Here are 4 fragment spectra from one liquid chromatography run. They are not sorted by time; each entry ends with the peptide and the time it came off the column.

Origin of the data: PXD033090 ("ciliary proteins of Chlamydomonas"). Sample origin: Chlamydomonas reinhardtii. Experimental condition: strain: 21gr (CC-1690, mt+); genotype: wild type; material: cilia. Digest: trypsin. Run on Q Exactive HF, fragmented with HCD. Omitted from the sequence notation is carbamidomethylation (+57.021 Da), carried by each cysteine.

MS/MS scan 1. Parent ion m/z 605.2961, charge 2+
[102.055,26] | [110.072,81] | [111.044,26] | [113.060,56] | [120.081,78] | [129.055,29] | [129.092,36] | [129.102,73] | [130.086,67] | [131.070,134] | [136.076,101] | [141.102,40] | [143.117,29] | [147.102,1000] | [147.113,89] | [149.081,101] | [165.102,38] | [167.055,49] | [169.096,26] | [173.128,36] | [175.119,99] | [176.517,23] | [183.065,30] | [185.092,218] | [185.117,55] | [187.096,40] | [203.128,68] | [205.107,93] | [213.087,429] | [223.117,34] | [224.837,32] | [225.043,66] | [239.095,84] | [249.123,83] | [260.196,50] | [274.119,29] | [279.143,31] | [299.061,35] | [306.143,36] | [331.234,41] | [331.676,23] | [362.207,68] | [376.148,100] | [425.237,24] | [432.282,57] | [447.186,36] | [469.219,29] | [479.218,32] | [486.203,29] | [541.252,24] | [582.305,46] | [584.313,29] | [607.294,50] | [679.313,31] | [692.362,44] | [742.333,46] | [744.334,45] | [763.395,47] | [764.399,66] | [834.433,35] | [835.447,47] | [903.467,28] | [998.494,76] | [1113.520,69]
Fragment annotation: 213.087 [b2], 185.092 [a2], 136.076 [imm. Y], 376.148 [b3], 147.113 [y1], 129.102 [y1-H2O], 130.086 [y1-NH3], 432.282 [y4], 260.196 [y2], 763.395 [y7], 692.362 [y6], 331.234 [y3], 306.143 [internal YAA], 447.186 [b4], 834.433 [y8], 274.119 [internal AAM], 102.055 [imm. E]
Top candidate: PDYAAMETALK
Confidence: 0.99
Not ruled out: n/a
Retention time: 73.4 min

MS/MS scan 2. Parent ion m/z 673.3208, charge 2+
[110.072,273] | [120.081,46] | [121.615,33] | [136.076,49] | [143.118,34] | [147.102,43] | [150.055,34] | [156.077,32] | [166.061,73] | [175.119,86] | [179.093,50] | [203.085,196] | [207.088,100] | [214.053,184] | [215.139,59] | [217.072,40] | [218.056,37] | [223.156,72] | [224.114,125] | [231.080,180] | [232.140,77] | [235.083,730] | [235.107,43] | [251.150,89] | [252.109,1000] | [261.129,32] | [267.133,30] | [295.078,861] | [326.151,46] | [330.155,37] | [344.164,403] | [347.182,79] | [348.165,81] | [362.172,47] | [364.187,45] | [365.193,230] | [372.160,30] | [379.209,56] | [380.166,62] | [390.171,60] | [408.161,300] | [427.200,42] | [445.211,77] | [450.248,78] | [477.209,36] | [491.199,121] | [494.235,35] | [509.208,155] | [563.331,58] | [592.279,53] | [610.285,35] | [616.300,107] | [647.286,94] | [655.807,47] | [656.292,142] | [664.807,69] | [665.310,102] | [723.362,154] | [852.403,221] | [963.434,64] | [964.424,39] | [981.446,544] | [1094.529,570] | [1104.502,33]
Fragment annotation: 252.109 [b2], 235.083 [b2-NH3], 1094.529 [y9], 981.446 [y8], 110.072 [imm. H], 365.193 [b3], 852.403 [y7], 723.362 [y6], 224.114 [a2], 616.300 [y10++], 665.310 [parent-NH3++ M+1], 251.150 [internal HL], 175.119 [y1], 348.165 [b3-NH3], 347.182 [b3-H2O], 450.248 [y4], 232.140 [y2], 223.156 [internal HL-CO], 664.807 [parent-NH3++], 963.434 [y8-H2O], 563.331 [y5], 379.209 [y3], 120.081 [imm. F], 964.424 [y8-NH3], 477.209 [b4-NH3], 494.235 [b4]
Top candidate: NHLEECLAFGR
Confidence: 0.99
Not ruled out: n/a
Retention time: 56.4 min

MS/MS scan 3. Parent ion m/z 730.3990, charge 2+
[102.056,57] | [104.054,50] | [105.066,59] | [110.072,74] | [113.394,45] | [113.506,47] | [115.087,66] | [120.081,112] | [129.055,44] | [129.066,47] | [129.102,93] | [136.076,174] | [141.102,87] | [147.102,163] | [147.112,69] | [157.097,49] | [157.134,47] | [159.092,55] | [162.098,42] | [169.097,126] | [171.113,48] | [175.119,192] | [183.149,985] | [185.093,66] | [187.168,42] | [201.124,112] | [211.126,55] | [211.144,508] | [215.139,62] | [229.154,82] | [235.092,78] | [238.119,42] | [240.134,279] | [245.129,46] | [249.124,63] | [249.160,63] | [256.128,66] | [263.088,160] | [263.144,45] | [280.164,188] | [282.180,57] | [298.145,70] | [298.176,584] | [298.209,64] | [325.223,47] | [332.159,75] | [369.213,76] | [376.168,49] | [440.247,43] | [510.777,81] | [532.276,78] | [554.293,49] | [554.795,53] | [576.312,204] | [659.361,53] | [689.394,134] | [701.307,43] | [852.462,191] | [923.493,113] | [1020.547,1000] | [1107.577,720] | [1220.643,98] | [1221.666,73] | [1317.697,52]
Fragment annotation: 1020.547 [y10], 1107.577 [y11], 298.176 [internal PIS], 240.134 [b3], 576.312 [y6], 175.119 [y1], 852.462 [y8], 280.164 [internal PIS-H2O], 136.076 [imm. Y], 689.394 [y7], 923.493 [y9], 510.777 [y10++], 369.213 [internal APIS], 332.159 [internal PAY], 115.087 [a2], 256.128 [internal SPA], 282.180 [internal API], 659.361 [y13++], 554.795 [y11++ M+1], 554.293 [y11++], 440.247 [b5], 238.119 [internal SPA-H2O]
Top candidate: AAPISPAYLTSAAAR
Confidence: 0.99
Not ruled out: n/a
Retention time: 100.2 min

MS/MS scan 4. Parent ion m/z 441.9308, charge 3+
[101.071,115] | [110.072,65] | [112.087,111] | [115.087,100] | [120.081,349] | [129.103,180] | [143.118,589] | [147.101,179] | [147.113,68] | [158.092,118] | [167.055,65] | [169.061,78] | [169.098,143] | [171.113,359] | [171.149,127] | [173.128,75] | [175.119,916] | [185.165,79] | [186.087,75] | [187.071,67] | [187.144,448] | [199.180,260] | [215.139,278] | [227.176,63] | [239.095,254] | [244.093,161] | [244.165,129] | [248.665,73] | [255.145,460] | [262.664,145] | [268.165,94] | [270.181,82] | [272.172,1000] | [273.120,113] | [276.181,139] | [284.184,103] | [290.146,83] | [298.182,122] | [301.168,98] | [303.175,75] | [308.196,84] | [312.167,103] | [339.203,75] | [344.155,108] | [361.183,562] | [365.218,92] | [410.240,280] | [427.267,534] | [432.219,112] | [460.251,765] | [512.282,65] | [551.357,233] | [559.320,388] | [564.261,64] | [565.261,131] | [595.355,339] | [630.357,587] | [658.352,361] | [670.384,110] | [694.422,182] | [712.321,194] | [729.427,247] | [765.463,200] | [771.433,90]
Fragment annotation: 175.119 [y1], 460.251 [y4], 143.118 [internal LG-CO], 630.357 [y6], 361.183 [y3], 427.267 [b4], 559.320 [y5], 171.113 [internal LG], 595.355 [b6], 410.240 [b4-NH3], 729.427 [y7], 765.463 [b8], 694.422 [b7], 262.664 [b5++], 169.098 [internal PA], 298.182 [b6++], 158.092 [y1-NH3], 101.071 [imm. Q], 273.120 [y2-NH3], 112.087 [imm. R-NH3], 344.155 [y3-NH3], 268.165 [internal PAV], 365.218 [y7++], 290.146 [y2], 270.181 [internal VAV], 339.203 [b7-NH3++], 186.087 [internal GQ], 187.071 [internal AD]
Top candidate: KLGQPAVAVVADR
Confidence: 0.99
Not ruled out: n/a
Retention time: 40.4 min